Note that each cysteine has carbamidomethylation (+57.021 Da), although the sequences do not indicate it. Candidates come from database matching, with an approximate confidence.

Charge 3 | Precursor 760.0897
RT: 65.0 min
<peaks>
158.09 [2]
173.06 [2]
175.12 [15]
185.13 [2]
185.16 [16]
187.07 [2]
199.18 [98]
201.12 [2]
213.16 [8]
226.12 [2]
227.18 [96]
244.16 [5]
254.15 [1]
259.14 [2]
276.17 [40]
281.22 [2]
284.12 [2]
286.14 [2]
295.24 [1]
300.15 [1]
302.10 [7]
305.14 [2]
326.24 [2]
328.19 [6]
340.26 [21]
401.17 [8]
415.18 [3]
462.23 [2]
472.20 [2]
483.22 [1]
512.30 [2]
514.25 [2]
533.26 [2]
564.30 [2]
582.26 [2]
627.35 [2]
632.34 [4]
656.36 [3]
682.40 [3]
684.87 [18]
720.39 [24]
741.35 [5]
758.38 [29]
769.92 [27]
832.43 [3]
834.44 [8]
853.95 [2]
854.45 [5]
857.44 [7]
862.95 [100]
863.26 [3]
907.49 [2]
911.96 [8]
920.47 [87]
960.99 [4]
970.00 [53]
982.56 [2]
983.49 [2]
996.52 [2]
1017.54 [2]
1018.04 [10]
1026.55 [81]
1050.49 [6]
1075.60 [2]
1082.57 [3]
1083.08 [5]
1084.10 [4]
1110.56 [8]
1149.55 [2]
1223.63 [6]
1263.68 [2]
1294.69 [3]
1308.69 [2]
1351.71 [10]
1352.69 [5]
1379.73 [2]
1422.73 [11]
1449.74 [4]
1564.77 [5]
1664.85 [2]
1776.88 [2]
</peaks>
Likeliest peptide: IILVDGEVAGALNRVPQAGETR
Estimated probability: 0.99
Runners-up: -
Formula: C98H168N30O32
Monoisotopic mass: 2277.2441 Da
Intensity explained: 89%
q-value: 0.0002
Measured neutral mass: 2277.247 Da
Assigned peaks: {"862.95": "y17++", "199.18": "a2+", "227.18": "b2+", "920.47": "y18++", "1026.55": "y20++", "970.00": "y19++", "276.17": "y2+", "758.38": "y7+", "769.92": "y15++", "720.39": "y14++", "340.26": "b3+", "684.87": "y13++", "185.16": "LV-CO internal", "175.12": "y1+", "1351.71": "y13-NH3+", "1018.04": "y20-NH3++", "401.17": "VDGE internal", "213.16": "LV internal", "834.44": "y16++", "1110.56": "y10-NH3+", "911.96": "y18-NH3++", "302.10": "DGE internal", "857.44": "y8+", "328.19": "LVD internal", "1083.08": "y21++", "741.35": "y7-NH3+", "960.99": "y19-H2O++", "656.36": "y12++", "1294.69": "y12-NH3+", "185.13": "AL internal", "1017.54": "y20-H2O++", "226.12": "PQ internal", "173.06": "DG internal", "187.07": "GE internal", "853.95": "y17-H2O++", "158.09": "y1-NH3+", "996.52": "y9-NH3+", "259.14": "y2-NH3+", "533.26": "y5+", "286.14": "GEV internal", "326.24": "ILV internal", "564.30": "y10++", "462.23": "y4+", "483.22": "PQAGE internal", "300.15": "EVA internal"}

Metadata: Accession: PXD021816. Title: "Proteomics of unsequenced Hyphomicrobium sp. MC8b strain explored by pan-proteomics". The sample comes from Hyphomicrobium sp. MC8b. Experimental condition: strain: MC8b; material: cells; medium: mineral minimal medium; time: exponential phase; genome: PRJEB40967. Digestion was done with trypsin. Spectra were acquired on Q Exactive HF.